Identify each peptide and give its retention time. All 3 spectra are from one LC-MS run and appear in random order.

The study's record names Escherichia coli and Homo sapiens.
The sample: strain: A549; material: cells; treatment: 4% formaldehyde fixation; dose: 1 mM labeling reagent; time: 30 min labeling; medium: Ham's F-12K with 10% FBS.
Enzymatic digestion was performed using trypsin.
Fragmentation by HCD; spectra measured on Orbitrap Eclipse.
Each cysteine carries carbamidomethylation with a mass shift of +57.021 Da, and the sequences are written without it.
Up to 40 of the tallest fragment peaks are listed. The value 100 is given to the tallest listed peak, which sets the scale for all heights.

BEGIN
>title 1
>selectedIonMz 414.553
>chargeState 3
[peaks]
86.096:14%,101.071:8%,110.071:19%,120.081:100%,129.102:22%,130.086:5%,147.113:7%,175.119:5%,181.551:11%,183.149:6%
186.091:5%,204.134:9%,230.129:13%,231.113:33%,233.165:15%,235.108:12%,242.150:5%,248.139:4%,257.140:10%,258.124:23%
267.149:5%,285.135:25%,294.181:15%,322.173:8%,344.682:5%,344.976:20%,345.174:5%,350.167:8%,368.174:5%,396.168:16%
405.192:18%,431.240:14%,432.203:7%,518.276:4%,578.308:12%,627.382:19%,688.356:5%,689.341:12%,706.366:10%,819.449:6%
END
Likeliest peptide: QFFLQFHFK, probability 0.99
Assignments: 86.096 immonium L/I, 101.071 a1, 110.071 immonium H, 120.081 immonium F, 129.102 y1-H2O, 130.086 y1-NH3, 147.113 y1, 242.150 int(LQ), 248.139 a2, 257.140 int(FH-CO), 258.124 b2-H2O, 285.135 int(FH), 294.181 y2, 345.174 y5-NH3²⁺, 405.192 b3-H2O, 431.240 y3, 432.203 int(FHF), 518.276 b4-H2O, 578.308 y4, 689.341 y5-NH3, 706.366 y5, 819.449 y6
RT: 118.4 min

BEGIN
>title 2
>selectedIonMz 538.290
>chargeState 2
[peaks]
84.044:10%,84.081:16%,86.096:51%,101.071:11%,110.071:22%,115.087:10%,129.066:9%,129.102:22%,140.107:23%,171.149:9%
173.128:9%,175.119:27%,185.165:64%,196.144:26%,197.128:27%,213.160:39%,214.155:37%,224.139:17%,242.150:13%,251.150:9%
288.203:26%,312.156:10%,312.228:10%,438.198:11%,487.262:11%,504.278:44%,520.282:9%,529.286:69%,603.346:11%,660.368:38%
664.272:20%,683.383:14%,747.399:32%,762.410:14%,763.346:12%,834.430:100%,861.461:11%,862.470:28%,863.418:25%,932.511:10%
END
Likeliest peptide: QLSSGVSEIR, probability 0.99
Assignments: 84.044 immonium E-H2O, 86.096 immonium L/I, 101.071 a1, 175.119 y1, 214.155 a2, 224.139 b2-H2O, 242.150 b2, 288.203 y2, 312.156 b3-NH3, 504.278 y4, 529.286 precursor-H2O²⁺, 603.346 y5, 660.368 y6, 747.399 y7, 834.430 y8
RT: 41.1 min

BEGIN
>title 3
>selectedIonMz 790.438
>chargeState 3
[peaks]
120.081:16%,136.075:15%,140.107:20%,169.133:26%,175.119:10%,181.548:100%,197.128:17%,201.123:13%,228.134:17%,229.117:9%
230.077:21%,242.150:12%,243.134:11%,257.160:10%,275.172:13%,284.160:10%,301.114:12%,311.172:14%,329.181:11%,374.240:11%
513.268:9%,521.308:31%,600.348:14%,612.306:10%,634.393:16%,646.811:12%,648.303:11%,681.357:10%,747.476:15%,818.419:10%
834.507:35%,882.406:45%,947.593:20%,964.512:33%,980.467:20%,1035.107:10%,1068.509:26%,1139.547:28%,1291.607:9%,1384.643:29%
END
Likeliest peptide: DNAPPEKEVIESLLSLLFVQK, probability 0.99
Assignments: 120.081 immonium F, 230.077 b2, 257.160 y2-H2O, 275.172 y2, 301.114 b3, 374.240 y3, 521.308 y4, 634.393 y5, 747.476 y6, 834.507 y7, 947.593 y8, 980.467 b9, 1035.107 y18²⁺, 1291.607 b12-H2O
RT: 218.6 min